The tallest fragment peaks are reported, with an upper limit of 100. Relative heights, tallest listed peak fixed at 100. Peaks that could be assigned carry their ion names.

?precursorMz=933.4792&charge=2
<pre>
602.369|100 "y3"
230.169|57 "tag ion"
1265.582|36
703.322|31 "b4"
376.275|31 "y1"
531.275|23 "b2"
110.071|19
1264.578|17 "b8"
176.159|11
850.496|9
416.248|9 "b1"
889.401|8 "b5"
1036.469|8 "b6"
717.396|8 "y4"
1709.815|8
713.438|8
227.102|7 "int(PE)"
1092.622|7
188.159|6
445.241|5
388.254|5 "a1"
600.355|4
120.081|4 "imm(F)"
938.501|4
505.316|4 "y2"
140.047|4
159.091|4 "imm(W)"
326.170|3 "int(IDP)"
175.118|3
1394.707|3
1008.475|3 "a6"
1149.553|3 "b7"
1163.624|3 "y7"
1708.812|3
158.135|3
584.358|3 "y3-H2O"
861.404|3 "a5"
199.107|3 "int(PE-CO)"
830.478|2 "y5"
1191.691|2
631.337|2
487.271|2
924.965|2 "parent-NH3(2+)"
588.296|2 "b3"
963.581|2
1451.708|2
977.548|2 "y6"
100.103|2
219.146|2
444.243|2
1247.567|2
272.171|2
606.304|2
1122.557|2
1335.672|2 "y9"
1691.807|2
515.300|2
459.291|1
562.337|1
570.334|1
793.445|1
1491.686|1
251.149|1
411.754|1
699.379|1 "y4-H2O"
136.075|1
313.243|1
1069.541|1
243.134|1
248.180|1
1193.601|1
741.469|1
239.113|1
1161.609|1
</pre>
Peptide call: [TMT6plex]-WDGDWFIDPEK[TMT6plex]
Match probability: 0.99
Also possible: none
Chemical formula: C83[13C]8H126N16[15N]2O24
Matched intensity: 66%
Bond coverage: 10 of 10
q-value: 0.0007
From protein: C2 domain-containing protein (NEMVEDRAFT_v1g50027, A7SHC4)
Residues: 695-705
Protein's organism: Nematostella vectensis

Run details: The sample derives from Nematostella vectensis. Experimental condition: material: decellularized mesoglea (extracellular matrix). The digestion used trypsin. Recorded on Q Exactive.